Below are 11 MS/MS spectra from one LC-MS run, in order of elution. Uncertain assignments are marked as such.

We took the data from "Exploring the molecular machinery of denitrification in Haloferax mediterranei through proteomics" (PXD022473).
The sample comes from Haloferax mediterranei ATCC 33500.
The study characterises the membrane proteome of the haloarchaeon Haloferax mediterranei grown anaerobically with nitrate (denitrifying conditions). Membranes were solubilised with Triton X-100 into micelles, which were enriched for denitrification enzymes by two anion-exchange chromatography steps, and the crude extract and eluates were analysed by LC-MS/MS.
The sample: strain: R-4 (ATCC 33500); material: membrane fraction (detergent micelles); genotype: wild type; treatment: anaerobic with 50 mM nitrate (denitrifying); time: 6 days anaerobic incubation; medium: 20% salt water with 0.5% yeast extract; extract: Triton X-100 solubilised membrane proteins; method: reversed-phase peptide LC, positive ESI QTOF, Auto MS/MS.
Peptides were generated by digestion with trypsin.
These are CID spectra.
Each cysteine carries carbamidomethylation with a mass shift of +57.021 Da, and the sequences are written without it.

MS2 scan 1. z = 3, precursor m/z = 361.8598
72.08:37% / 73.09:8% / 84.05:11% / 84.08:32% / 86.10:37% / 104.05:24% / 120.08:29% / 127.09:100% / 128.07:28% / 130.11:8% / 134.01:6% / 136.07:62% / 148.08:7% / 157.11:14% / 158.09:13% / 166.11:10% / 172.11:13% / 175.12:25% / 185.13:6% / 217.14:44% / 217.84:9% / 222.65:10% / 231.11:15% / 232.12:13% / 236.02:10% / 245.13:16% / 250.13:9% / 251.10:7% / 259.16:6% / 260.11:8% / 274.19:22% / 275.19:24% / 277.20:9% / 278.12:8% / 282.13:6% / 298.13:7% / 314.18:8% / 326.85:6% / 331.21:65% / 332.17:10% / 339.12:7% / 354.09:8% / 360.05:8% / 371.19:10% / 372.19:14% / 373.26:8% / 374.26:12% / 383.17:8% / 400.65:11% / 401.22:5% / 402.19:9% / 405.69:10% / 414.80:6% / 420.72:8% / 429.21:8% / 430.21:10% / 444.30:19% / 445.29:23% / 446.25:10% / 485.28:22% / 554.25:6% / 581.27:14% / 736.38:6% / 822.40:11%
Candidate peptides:
- MISSYK(carb)GVR, probability 90%
Elemental formula: C46H78N14O14S | Precursor mass error: +3.0 ppm | Precursor neutral mass: 1082.558 Da | Order not fixed by the main ion series: M1-I2, S4-K6
Ion assignments: 331.21 (y3) | 136.07 (Y immonium) | 217.14 (a2) | 72.08 (V immonium) | 86.10 (L/I immonium) | 175.12 (y1) | 104.05 (M immonium) | 485.28 (y4-NH3) | 274.19 (y2) | 245.13 (b2) | 822.40 (y7-NH3) | 332.17 (b3) | 166.11 (y3 2+) | 405.69 (b7 2+) | 314.18 (y3-NH3)

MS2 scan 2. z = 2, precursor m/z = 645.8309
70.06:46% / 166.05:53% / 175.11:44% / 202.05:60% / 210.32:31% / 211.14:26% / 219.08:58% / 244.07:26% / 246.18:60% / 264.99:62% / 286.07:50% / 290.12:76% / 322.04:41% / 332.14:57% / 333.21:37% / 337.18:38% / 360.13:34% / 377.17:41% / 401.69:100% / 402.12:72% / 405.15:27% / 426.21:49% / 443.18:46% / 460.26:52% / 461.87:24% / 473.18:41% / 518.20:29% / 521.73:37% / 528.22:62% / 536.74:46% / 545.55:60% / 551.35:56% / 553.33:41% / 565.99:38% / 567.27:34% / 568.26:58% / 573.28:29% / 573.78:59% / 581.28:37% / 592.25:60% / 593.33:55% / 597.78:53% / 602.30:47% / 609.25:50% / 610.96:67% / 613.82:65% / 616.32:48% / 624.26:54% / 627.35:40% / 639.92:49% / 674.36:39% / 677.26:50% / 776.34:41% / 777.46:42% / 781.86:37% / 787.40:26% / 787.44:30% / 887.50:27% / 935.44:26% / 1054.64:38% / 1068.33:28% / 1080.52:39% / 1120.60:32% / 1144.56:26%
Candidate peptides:
- M(ox)AADVLDVGK(carb)GR, probability 40%
- none of these, probability 60%
Precursor neutral mass: 1289.647 Da
Ion assignments: 290.12 (b3) | 219.08 (b2) | 460.26 (y4) | 674.36 (y6) | 787.44 (y7) | 405.15 (b4)

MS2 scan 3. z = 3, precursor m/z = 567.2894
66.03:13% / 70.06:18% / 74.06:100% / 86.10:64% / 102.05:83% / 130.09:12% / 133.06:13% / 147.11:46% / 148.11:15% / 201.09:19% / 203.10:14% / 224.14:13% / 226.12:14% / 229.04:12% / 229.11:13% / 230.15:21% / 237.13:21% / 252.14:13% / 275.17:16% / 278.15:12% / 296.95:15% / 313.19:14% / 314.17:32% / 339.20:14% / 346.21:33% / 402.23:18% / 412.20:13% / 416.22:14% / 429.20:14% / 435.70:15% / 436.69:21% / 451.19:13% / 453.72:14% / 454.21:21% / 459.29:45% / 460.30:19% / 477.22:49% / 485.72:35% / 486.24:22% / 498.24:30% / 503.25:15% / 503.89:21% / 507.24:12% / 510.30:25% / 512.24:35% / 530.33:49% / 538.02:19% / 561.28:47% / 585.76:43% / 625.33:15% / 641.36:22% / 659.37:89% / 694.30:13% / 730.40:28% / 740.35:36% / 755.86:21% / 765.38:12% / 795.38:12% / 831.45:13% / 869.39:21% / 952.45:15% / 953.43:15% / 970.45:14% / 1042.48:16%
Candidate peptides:
- (carb)-KPQLDDETAEALAQK, probability 70%
- K(carb)PQLDDETAEALAQK, probability 5%
- none of these, probability 25%
Precursor neutral mass: 1698.846 Da
Ion assignments for the first candidate: 74.06 (y1 2+) | 659.37 (y6) | 102.05 (E immonium) | 86.10 (L/I immonium) | 477.22 (b8-NH3 2+) | 530.33 (y5) | 561.28 (p-H2O 3+) | 147.11 (y1) | 459.29 (y4) | 585.76 (b10 2+) | 740.35 (b6) | 512.24 (b9-H2O 2+) | 485.72 (b8 2+) | 346.21 (y3) | 730.40 (y7) | 510.30 (b4) | 641.36 (y6-H2O) | 230.15 (y4 2+) | 869.39 (b7) | 755.86 (y14-H2O 2+) | 201.09 (int(AE)) | 70.06 (P immonium) | 275.17 (y2) | 625.33 (b5) | 952.45 (b8-H2O) | 953.43 (b8-NH3) | 339.20 (int(PQL)) | 313.19 (int(LAQ)) | 416.22 (y8 2+) | 970.45 (b8) | 831.45 (y8) | 229.11 (int(LD)) | 252.14 (b2-NH3) | 130.09 (y1-NH3)

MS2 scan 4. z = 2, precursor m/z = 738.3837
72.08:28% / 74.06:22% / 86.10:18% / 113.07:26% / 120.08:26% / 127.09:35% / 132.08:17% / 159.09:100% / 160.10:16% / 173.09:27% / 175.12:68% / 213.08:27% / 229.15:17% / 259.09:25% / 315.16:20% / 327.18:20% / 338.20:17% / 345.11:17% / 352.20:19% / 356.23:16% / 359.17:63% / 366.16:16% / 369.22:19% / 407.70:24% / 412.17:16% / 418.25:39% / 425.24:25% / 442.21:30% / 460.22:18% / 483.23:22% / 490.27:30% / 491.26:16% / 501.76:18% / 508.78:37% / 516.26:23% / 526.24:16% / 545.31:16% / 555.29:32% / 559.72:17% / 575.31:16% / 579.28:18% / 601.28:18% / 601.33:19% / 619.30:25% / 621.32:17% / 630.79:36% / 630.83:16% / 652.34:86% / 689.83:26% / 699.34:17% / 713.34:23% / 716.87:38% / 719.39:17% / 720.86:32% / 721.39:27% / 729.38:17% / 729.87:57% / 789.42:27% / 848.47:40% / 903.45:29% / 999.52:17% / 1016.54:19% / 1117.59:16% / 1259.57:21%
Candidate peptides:
- TAWTLNNSK(carb)EIR, probability 50%
- none of these, probability 50%
Precursor neutral mass: 1474.753 Da
Ion assignments: 159.09 (W immonium) | 652.34 (y10 2+) | 175.12 (y1) | 359.17 (b3) | 729.87 (p-NH3 2+) | 508.78 (y8 2+) | 555.29 (b5-H2O) | 442.21 (b4-H2O) | 903.45 (y7) | 173.09 (b2) | 789.42 (y6) | 74.06 (a1) | 1016.54 (y8) | 86.10 (L/I immonium) | 460.22 (b4) | 999.52 (y8-NH3) | 729.38 (p-H2O 2+) | 1117.59 (y9)

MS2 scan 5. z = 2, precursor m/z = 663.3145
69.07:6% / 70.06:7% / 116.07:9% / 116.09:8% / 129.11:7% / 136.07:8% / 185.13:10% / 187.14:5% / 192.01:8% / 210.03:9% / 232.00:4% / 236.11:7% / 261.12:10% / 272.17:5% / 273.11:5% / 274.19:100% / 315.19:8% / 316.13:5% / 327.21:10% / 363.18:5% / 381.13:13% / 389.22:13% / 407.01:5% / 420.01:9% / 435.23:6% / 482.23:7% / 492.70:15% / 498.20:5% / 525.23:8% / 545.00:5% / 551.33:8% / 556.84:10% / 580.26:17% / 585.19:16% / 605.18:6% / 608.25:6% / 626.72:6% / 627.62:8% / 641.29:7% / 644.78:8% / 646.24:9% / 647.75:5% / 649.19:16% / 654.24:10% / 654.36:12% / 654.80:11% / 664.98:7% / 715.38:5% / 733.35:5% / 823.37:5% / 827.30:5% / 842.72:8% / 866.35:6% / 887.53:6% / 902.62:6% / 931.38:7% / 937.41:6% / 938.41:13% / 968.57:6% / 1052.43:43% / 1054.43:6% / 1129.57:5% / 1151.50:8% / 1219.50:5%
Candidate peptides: no confident match
Precursor neutral mass: 1324.614 Da

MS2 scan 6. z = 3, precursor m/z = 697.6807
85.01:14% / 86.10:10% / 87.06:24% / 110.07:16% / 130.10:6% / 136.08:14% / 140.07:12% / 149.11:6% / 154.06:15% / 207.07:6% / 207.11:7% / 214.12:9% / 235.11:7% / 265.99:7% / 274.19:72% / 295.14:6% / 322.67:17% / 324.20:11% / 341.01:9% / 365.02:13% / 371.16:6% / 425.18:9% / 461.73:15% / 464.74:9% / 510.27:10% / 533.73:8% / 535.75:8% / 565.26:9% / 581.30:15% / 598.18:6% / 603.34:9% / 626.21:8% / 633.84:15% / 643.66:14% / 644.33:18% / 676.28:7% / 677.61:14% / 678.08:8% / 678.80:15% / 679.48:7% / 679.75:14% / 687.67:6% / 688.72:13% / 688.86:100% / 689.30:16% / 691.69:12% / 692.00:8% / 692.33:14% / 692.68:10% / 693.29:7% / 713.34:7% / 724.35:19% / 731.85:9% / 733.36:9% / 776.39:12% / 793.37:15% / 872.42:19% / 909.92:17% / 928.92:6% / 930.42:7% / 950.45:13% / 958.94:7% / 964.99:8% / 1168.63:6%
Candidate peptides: unknown
Precursor neutral mass: 2090.020 Da

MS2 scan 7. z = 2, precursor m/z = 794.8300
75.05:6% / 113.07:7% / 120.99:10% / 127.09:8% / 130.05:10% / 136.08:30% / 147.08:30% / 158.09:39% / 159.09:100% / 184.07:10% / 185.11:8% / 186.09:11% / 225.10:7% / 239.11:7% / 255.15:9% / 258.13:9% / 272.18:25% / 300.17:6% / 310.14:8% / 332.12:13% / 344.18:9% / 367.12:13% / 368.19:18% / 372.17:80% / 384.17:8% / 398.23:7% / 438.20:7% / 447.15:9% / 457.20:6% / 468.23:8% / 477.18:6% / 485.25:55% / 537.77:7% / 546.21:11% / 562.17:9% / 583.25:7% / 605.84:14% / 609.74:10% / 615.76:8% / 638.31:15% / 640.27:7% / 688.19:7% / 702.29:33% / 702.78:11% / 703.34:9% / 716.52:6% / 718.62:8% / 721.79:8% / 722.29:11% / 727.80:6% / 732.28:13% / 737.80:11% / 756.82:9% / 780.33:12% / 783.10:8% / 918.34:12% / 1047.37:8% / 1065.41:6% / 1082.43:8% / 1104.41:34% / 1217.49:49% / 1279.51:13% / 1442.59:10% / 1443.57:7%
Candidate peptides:
- NAWIGEGEGEVDYQ and a sodium ion in place of a proton (+21.982 Da), position not fixed by the fragments, probability 90%
Precursor neutral mass: 1587.645 Da
Ion assignments: 159.09 (W immonium) | 372.17 (b3) | 485.25 (b4) | 1217.49 (y11) | 158.09 (a2) | 1104.41 (y10) | 136.08 (Y immonium) | 147.08 (y1) | 1279.51 (b12) | 732.28 (y6) | 918.34 (y8) | 546.21 (y4) | 186.09 (b2) | 130.05 (y1-NH3) | 1442.59 (b13) | 447.15 (y3) | 344.18 (a3) | 310.14 (y2) | 1047.37 (y9) | 468.23 (b4-NH3)

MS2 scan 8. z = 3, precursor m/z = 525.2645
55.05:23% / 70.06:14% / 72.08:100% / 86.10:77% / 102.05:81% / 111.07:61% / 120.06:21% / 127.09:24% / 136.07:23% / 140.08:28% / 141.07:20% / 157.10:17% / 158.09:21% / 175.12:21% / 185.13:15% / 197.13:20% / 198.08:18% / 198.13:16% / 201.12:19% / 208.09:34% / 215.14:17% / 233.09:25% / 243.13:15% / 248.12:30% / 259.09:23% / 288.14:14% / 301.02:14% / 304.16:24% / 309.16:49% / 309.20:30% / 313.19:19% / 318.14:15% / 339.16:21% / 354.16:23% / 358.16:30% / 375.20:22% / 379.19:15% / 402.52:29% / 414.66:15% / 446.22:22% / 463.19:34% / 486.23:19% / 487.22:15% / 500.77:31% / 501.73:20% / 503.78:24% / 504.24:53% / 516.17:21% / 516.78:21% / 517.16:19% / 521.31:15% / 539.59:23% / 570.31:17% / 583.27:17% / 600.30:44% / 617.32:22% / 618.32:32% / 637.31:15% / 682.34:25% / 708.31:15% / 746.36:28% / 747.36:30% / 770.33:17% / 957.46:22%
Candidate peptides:
- (carb)-KDELAVEELEAER, probability 50%
- K(carb)DELAVEELEAER, probability 35%
- none of these, probability 15%
Precursor neutral mass: 1572.772 Da
Ion assignments for the first candidate: 72.08 (V immonium) | 102.05 (E immonium) | 86.10 (L/I immonium) | 504.24 (y4) | 309.16 (y5 2+) | 600.30 (b5) | 746.36 (y6) | 682.34 (b6-NH3) | 304.16 (y2) | 375.20 (y3) | 617.32 (y5) | 957.46 (b8) | 175.12 (y1) | 158.09 (y1-NH3) | 486.23 (y4-H2O) | 583.27 (b5-NH3) | 487.22 (y4-NH3)

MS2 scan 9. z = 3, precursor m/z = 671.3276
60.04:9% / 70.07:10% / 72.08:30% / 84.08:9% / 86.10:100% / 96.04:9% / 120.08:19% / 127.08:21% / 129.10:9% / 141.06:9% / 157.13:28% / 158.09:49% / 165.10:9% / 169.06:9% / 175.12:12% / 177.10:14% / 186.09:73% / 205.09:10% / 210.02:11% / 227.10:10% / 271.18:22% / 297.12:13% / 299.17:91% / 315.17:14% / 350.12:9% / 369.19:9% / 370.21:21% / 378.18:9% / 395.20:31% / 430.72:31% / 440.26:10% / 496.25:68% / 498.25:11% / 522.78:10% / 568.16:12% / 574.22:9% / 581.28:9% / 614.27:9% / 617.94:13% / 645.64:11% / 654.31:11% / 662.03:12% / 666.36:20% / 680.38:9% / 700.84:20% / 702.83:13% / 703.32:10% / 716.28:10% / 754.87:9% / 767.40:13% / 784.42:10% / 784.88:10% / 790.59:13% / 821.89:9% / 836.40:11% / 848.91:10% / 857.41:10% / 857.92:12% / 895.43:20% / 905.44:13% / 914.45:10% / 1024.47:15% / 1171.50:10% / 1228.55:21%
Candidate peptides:
- NALAGSVK(carb)GFEDNGITGYR, probability 85%
- none of these, probability 15%
Elemental formula: C86H134N26O30 | Precursor mass error: -7.4 ppm | Precursor neutral mass: 2010.961 Da | Order not fixed by the main ion series: N1-A2, G5-K8, G9-F10, D12-N13, G14-I15, G17-Y18
Ion assignments: 86.10 (L/I immonium) | 299.17 (b3) | 186.09 (b2) | 496.25 (y4) | 158.09 (a2) | 395.20 (y3) | 72.08 (V immonium) | 271.18 (a3) | 1228.55 (y11) | 370.21 (b4) | 666.36 (y6) | 895.43 (y8) | 120.08 (F immonium) | 1024.47 (y9) | 315.17 (int(AGSV)) | 767.40 (b8-NH3) | 905.44 (y17-NH3 2+) | 175.12 (y1) | 784.42 (b8) | 784.88 (y14-NH3 2+) | 857.41 (y16 2+) | 848.91 (y16-NH3 2+) | 169.06 (b2-NH3) | 821.89 (y15 2+) | 378.18 (y3-NH3)

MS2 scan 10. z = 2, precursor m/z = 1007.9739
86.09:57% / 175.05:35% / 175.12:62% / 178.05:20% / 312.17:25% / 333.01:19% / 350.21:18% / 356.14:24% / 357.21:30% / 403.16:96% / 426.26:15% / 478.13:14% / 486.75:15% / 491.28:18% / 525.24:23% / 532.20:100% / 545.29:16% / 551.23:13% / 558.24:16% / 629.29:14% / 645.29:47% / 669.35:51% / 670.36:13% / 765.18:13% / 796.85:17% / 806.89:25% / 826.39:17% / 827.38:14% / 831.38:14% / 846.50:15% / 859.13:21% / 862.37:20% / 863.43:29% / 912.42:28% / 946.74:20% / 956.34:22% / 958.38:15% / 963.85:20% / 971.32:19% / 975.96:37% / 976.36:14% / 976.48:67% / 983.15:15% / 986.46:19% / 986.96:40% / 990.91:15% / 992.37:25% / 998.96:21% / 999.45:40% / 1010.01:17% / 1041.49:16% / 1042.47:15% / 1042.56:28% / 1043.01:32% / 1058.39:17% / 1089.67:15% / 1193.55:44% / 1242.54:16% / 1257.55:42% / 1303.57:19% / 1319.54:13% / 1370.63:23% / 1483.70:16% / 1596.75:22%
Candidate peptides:
- (carb)-MDIEIISEEENPM(ox)LHR, probability 90%
Elemental formula: C83H135N23O31S2 | Precursor mass error: +9.8 ppm | Precursor neutral mass: 2013.933 Da | Order not fixed by the main ion series: M1-D2, S7-E8, E10-N11, P12-H15
Ion assignments: 532.20 (b4) | 403.16 (b3) | 175.12 (y1) | 86.09 (L/I immonium) | 669.35 (y5) | 645.29 (b5) | 1193.55 (y10-CH4SO) | 1257.55 (y10) | 999.45 (p-NH3 2+) | 863.43 (y14 2+) | 912.42 (y7) | 806.89 (y13 2+) | 1370.63 (y11) | 998.96 (p-H2O 2+) | 1041.49 (y8) | 1483.70 (y12) | 629.29 (y10 2+)

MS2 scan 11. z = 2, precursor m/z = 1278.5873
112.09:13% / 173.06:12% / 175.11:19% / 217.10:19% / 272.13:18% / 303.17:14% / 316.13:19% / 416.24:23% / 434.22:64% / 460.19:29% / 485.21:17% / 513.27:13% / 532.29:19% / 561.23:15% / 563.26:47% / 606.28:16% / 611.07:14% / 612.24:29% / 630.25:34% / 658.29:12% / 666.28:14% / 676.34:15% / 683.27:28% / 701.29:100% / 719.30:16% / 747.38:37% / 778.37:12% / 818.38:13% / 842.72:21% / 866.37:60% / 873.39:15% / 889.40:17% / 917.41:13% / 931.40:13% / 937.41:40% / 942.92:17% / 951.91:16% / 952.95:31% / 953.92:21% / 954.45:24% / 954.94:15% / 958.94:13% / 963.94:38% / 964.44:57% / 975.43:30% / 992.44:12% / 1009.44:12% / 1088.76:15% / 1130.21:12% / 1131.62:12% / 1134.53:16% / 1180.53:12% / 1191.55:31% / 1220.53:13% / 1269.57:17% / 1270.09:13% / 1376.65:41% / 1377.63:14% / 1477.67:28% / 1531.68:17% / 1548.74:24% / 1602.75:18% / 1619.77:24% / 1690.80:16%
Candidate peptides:
- (carb)-EVMGTSAFAAATGQTVEDALEMQR, probability 90%
Elemental formula: C105H170N30O40S2 | Precursor mass error: -1.2 ppm | Precursor neutral mass: 2555.160 Da | Order not fixed by the main ion series: M3-G4, G13-Q14, T15-D18, Q23-R24
Ion assignments: 701.29 (b7-H2O) | 434.22 (y3) | 866.37 (b8) | 563.26 (y4) | 1376.65 (y12) | 937.41 (b9) | 747.38 (y6) | 630.25 (b6-H2O) | 1191.55 (y10) | 460.19 (b4) | 1477.67 (y13) | 1619.77 (y15) | 1548.74 (y14) | 272.13 (b2) | 1602.75 (y15-NH3) | 1531.68 (y14-NH3) | 1269.57 (p-H2O 2+) | 1690.80 (y16) | 719.30 (b7) | 1134.53 (y22-NH3 2+) | 676.34 (y5) | 561.23 (b5) | 954.94 (y18 2+) | 303.17 (y2) | 112.09 (R-NH3 immonium) | 1270.09 (p-NH3 2+) | 1180.53 (b12) | 173.06 (b1)